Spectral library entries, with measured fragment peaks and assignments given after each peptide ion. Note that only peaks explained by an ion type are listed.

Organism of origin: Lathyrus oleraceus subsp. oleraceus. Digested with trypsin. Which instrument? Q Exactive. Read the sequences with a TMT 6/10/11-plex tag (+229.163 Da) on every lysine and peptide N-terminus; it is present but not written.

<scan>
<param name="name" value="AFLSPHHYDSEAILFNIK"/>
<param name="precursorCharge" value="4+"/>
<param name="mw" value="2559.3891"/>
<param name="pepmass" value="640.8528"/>
<mzs>882.502 376.275 1584.762 1513.726 1297.651 120.081 230.170 1019.563 1495.715 110.072 648.391 603.402 991.565 489.359 854.507 1182.624 1485.733 1366.672 750.471 301.207 561.359 1384.685 448.275 586.375 630.381 733.444 301.129 1566.755 1154.628 416.156 262.118 273.212</mzs>
<intensities>100 90 82 76 76 69 66 63 54 51 46 44 35 35 33 33 29 27 27 22 22 22 17 17 15 12 11 10 10 9 9 9</intensities>
<ann>"b6" "y1" "b12" "b11" "b9" "imm(F)" "whole tag" "b7" "b11-H2O" "imm(H)" "b4" "y3" "a7" "y2" "a6" "b8" "a11" "b10-H2O" "y4" "b1" "b3" "b10" "b2" "y3-NH3" "b4-H2O" "y4-NH3" "int HY" "b12-H2O" "a8" "int HYD" "int FN" "a1"</ann>
</scan>
How sure: 99%

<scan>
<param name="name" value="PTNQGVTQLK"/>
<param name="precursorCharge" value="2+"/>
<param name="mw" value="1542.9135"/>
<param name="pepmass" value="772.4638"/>
<mzs>230.170 1543.924 376.275 718.465 727.392 798.465 489.358 542.313 826.463 1055.570 874.558 927.509 428.271 670.371 400.276 1116.655 617.419 763.951 514.319 642.376 1002.612 1027.574 1168.653 985.582</mzs>
<intensities>100 56 32 24 23 18 16 15 15 13 12 10 9 9 9 8 8 7 7 6 5 5 5 4</intensities>
<ann>"whole tag" "precursor" "y1" "y4" "b5" "a6" "y2" "b3" "b6" "b8" "y6" "b7" "b2" "b4" "a2" "y8" "y3" "precursor-NH3 2+" "a3" "a4" "y7" "a8" "b9" "y7-NH3"</ann>
</scan>
How sure: 99%